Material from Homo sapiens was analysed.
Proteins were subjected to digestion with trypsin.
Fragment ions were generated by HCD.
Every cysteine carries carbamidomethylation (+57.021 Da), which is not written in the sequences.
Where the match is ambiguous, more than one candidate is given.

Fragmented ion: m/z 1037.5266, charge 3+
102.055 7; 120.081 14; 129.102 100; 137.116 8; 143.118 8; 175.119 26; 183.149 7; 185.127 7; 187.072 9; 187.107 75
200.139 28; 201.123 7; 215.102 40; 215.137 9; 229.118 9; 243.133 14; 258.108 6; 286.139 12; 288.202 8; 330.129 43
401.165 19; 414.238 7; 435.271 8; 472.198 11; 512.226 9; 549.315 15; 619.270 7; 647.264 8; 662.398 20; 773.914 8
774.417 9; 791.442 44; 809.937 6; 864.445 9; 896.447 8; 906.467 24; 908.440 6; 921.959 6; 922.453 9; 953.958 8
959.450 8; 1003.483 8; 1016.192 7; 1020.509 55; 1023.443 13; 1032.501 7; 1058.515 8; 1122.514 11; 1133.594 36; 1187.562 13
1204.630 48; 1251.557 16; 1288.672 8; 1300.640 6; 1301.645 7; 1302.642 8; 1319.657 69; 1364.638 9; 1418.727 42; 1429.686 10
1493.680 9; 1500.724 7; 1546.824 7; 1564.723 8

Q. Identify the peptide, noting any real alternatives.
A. DVDAAYMSK(+42.01)VELEAKVDALNDEINFLR (99%)

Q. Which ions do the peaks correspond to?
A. 175.119 -> y1 +R; 288.202 -> y2 +L; 435.271 -> y3 +F; 549.315 -> y4 +N; 662.398 -> y5 +I; 791.442 -> y6 +E; 906.467 -> y7 +D; 1020.509 -> y8 +N; 1133.594 -> y9 +L; 1204.630 -> y10 +A; 1319.657 -> y11 +D; 1418.727 -> y12 +V; 1546.824 -> y13 +K; 773.914 -> y13^2+; 215.102 -> b2 +DV; 330.129 -> b3 +D; 401.165 -> b4 +A; 472.198 -> b5 +A; 1023.443 -> b9; 512.226 -> b9^2+; 1122.514 -> b10 +V; 1251.557 -> b11 +E; 1364.638 -> b12 +L; 1493.680 -> b13 +E; 1564.723 -> b14 +A; 896.447 -> b16^2+ +KV; 953.958 -> b17^2+ +D; 774.417 -> y6-17; 1003.483 -> y8-17; 1301.645 -> y11-18; 1302.642 -> y11-17; 187.107 -> a2; 185.127 -> int(AL); 187.072 -> int(DA); 200.139 -> int(AK); 201.123 -> int(VE-28); 215.137 -> int(EL-28); 229.118 -> int(VE); 243.133 -> int(EL); 258.108 -> int(DAA); 286.139 -> int(VDA); 102.055 -> imm E; 120.081 -> imm F; 143.118 -> imm K(ac)

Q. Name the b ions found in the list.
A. b2, b3, b4, b5, b9, b10, b11, b12, b13, b14, b16 and b17.

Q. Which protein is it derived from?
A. Keratin, type II cytoskeletal 7 (KRT7, P08729), residues 200 to 226.

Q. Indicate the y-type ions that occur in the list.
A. y1, y2, y3, y4, y5, y6, y7, y8, y9, y10, y11, y12 and y13.

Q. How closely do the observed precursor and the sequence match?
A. From the calculated m/z, 1037.5165, an error of +9.7 ppm follows.